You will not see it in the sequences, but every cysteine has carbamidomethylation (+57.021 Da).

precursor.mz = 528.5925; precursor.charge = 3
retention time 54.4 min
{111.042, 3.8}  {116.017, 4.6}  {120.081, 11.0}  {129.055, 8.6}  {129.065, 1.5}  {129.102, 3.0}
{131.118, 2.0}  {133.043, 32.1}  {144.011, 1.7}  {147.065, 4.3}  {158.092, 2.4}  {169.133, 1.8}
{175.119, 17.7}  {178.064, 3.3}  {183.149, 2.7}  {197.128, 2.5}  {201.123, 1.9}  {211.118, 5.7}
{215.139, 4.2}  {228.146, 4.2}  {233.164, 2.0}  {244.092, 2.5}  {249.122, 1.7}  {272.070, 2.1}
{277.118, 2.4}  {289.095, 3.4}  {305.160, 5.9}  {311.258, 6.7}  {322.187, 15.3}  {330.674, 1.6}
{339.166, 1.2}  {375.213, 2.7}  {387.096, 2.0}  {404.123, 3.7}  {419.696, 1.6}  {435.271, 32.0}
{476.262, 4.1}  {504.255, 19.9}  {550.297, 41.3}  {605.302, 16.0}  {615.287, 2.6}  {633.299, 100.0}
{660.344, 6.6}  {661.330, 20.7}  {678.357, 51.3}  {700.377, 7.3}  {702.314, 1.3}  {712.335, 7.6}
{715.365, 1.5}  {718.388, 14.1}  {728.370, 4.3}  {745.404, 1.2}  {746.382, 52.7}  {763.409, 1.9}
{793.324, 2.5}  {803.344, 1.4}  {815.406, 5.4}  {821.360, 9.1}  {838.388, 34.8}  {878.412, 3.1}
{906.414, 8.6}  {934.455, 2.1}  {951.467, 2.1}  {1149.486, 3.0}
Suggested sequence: ARFEELCQDLFR
Confidence: 99%
Alternative assignments: none close
Mods: only the fixed ones | Intensity explained: 85% | Organism: Sordaria macrospora
Matched peaks: {"imm. F": 120.08, "imm. C(cam)": 133.04, "y1-NH3": 158.09, "y1": 175.12, "b2-NH3": 211.12, "b2": 228.15, "internal-QD": 244.09, "internal-FE-CO": 249.12, "internal-FE": 277.12, "internal-CQ": 289.10, "y2-NH3": 305.16, "y2": 322.19, "y5-H2O++": 330.67, "b3": 375.21, "internal-CQD": 404.12, "y6++": 419.70, "y3": 435.27, "a4": 476.26, "b4": 504.26, "y4": 550.30, "a5": 605.30, "b5-H2O": 615.29, "b5": 633.30, "y5-H2O": 660.34, "y5-NH3": 661.33, "y5": 678.36, "a6": 718.39, "b6-H2O": 728.37, "b6": 746.38, "y6-NH3": 821.36, "y6": 838.39, "a7": 878.41, "b7": 906.41, "y7": 951.47}

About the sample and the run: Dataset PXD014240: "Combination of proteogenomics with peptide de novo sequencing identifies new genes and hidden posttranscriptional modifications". Species of origin: Sordaria macrospora. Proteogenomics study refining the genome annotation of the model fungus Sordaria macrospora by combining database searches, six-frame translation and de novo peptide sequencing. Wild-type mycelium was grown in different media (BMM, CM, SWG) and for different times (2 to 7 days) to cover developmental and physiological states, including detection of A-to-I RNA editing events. Experimental condition: strain: R19027 (wild type); genotype: wild type; genome: PRJNA391581; material: mycelium; time: 7 days; medium: BMM liquid medium; method: trypsin digestion, pH 8. Protein digestion was performed with trypsin.